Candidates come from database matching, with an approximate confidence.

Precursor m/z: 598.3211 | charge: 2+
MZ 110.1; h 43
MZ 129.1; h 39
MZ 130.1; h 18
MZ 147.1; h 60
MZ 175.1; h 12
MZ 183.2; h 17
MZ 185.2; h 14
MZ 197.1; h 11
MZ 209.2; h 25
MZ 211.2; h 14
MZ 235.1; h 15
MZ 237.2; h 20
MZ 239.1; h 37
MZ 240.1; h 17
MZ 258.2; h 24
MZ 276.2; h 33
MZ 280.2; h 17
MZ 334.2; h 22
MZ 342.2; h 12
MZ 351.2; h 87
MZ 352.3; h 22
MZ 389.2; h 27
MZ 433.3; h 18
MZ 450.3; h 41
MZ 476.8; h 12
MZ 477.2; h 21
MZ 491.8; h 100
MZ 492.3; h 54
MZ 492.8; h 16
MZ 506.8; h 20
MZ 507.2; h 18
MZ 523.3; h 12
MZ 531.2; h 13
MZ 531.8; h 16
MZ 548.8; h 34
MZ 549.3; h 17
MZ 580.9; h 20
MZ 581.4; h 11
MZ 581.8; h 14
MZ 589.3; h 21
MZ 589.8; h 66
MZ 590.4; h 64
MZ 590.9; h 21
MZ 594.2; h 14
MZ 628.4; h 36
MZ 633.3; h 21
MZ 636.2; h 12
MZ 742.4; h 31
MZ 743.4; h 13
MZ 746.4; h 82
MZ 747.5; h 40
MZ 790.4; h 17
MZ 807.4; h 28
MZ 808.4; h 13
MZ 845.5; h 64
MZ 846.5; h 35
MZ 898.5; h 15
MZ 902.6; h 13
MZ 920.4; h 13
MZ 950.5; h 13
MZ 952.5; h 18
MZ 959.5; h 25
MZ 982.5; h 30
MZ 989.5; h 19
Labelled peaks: 147.1 -> y1, 276.2 -> y2, 389.2 -> y3, 633.3 -> y5, 746.4 -> y6, 845.5 -> y7, 982.5 -> y8, 491.8 -> y8++, 548.8 -> y9++, 351.2 -> b3, 450.3 -> b4, 807.4 -> b7, 920.4 -> b8, 129.1 -> y1-H2O, 258.2 -> y2-H2O, 197.1 -> b2-NH3, 334.2 -> b3-NH3, 433.3 -> b4-NH3, 790.4 -> b7-NH3, 902.6 -> b8-H2O, 589.3 -> p-H2O++, 110.1 -> H immonium, 352.3 -> b3 iso1, 747.5 -> y6 iso1, 808.4 -> b7 iso1, 846.5 -> y7 iso1
Suggested sequence: VNHVIEDIEK
How sure: 99%
PTMs: none
Calculated mass: 1194.6245 Da
Precursor mass error: +2.7 ppm
Share of listed intensity explained: 54%
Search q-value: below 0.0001
Protein: 1,4-dihydroxy-6-naphtoate synthase (mqnD, A9A4F3)
Measured neutral mass: 1194.628 Da

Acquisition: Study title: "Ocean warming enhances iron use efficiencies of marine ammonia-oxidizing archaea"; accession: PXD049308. Species sampled: Nitrosopumilus maritimus SCM1. Enzyme: trypsin. For these measurements the instrument was Orbitrap Fusion. Expect fragment mass errors of up to 0.5 m/z.